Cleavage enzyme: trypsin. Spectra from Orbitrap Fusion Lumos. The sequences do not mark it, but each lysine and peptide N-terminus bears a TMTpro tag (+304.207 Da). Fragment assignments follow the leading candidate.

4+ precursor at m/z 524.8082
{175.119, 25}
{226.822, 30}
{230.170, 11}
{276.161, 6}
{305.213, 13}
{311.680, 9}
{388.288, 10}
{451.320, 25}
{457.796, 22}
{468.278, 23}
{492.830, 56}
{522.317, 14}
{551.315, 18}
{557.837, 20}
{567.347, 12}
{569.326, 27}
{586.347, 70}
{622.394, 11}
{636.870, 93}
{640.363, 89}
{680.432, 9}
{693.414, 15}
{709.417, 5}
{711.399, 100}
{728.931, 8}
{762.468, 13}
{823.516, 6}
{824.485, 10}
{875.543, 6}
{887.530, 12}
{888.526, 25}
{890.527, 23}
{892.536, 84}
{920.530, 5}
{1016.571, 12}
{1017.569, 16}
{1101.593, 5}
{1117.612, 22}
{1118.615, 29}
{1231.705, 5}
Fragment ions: 175.119 -> y1+; 305.213 -> intact tag; 457.796 -> y5++; 468.278 -> b1+; 522.317 -> y6++; 551.315 -> b2-H2O+; 557.837 -> y7++; 569.326 -> b2+; 586.347 -> y8++; 636.870 -> y9++; 640.363 -> b3+; 693.414 -> y10++; 711.399 -> b4+; 728.931 -> y11++; 824.485 -> b5+
Possible peptides:
1) YTAAITGAEGKIHR: 0.99
Calculated monoisotopic mass: 2095.2035 Da | Precursor mass error: +0.1 ppm | Matched intensity: 55% | Bond coverage: 10 of 13 | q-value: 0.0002 | Neutral mass: 2095.204 Da | Order not shown by the fragments: G10-H13